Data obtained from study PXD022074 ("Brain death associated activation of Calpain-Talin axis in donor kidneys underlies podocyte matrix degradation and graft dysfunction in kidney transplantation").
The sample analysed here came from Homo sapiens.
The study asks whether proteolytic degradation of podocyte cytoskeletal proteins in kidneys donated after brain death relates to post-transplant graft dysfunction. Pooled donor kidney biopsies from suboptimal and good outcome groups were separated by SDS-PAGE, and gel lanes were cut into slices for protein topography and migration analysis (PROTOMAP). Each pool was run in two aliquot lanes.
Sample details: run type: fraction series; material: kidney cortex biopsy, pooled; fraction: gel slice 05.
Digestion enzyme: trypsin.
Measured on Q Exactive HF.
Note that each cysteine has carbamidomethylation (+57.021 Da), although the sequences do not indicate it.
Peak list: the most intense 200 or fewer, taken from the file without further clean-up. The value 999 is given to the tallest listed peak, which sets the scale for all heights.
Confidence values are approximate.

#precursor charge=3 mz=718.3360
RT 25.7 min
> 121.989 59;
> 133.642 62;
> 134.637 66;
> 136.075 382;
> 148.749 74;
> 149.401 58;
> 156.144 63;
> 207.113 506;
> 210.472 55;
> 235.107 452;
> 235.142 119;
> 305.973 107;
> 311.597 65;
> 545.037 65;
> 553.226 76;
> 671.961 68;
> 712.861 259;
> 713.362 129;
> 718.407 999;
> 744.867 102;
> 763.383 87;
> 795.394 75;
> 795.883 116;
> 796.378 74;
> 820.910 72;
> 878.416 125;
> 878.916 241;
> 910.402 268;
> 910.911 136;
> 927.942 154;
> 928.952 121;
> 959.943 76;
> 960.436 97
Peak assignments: y12++ = 744.867 | y13++ +T = 795.394 | y15++ +DD = 910.402 | y16++ +V = 959.943 | b2 +AY = 235.107 | y12-CH4SO++ = 712.861 | y13-CH4SO++ = 763.383 | y15-CH4SO++ = 878.416 | a2 = 207.113 | imm(Y) = 136.075 | y12-CH4SO++ isotope = 713.362 | y15-CH4SO++ isotope = 878.916 | y15++ isotope = 910.911 | y16++ isotope = 960.436
What it could be: {"AYVDDTPAEQM[Oxidation]KAEREQR": "low"}
Neutral mass: 2151.986 Da